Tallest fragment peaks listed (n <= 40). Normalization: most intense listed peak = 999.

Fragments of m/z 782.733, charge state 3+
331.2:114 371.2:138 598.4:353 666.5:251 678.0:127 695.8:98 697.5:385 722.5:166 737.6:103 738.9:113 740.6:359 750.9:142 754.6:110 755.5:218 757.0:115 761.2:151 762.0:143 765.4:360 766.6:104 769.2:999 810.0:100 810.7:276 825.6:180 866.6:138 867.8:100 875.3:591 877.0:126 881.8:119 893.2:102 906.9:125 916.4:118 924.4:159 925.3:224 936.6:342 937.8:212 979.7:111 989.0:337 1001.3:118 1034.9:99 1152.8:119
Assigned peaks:
mz,ion
331.2,y3
666.5,y6
765.4,y7
936.6,y9
740.6,y14^2
769.2,y15^2
825.6,y16^2
875.3,y17^2
989.0,y19^2
371.2,b3
598.4,b5
697.5,b6
810.7,b7
979.7,y19-H2O^2
766.6,y7+i
937.8,y9+i
Peptide: [+43.0058]-DVLQVVIGDGEEIGNVFTSSPK [0.40] / something unlisted [0.60]

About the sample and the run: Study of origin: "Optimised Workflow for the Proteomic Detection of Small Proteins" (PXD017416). Taxonomy: Bacillus subtilis subsp. subtilis str. 168. For digestion, trypsin was used. Fragmentation: CID. Fragment masses are of low resolution, good to about 0.5 m/z.